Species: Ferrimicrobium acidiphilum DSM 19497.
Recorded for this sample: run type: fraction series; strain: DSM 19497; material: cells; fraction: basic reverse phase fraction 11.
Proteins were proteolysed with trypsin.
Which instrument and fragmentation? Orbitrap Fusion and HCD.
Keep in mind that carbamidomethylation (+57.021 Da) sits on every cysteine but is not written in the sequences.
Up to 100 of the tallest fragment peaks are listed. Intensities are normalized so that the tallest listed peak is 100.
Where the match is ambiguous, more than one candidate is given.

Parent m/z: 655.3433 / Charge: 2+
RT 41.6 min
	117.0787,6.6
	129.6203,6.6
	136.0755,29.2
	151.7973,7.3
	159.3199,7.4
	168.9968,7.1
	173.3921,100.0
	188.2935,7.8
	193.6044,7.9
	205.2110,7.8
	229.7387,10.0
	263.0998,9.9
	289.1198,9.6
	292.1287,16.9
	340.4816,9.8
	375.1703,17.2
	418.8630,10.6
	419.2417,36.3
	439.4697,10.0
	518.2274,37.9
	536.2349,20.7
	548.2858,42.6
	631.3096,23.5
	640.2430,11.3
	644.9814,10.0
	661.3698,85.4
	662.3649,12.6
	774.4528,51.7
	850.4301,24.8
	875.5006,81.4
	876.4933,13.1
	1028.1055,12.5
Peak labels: 419.24 (y3+ +PFR), 548.29 (y4+ +E), 661.37 (y5+ +I), 774.45 (y6+ +I), 875.50 (y7+ +T), 536.23 (b4+), 289.12 (b2-H2O+), 518.23 (b4-H2O+), 631.31 (b5-H2O+), 292.13 (internal YQ), 136.08 (imm Y)
Putative peptide: (ac)-TYQTIIEPFR
Confidence in the match: high, 99%
Other candidates: n/a
Modifications: acetylation on the N-terminus; Calculated mass: 1308.6714 Da; Error: +0.5 ppm; Explained intensity: 58%; Bond coverage: 5 of 9; Neutral mass: 1308.672 Da